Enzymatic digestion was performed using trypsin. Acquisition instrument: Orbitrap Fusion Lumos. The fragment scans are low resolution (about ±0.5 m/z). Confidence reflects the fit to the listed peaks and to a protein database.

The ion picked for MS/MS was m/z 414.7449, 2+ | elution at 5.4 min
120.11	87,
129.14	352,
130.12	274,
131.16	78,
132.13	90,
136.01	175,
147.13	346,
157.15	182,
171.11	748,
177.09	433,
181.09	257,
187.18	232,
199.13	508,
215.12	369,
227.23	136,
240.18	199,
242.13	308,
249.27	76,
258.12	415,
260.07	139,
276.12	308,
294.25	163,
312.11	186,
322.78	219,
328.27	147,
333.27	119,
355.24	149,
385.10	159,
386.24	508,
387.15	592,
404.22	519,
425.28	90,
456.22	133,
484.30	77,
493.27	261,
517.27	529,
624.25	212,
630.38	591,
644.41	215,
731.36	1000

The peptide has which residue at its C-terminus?
Lysine, K.

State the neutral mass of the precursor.
A neutral mass of 827.475 Da follows from (m/z − 1.00728) × 2.

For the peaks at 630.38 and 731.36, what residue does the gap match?
The residue matching the gap of 100.98 is threonine (T), residue mass 101.05.

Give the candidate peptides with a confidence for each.
PTLIQEK [highly likely]

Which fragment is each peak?
y1 147.13
y2 276.12
y3 404.22
y4 517.27
y5 630.38
y6 731.36
b2 199.13
b3 312.11
b4 425.28
y1-H2O 129.14
b2-H2O 181.09
b3-H2O 294.25
a2 171.11

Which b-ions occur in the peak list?
b2, b3 and b4.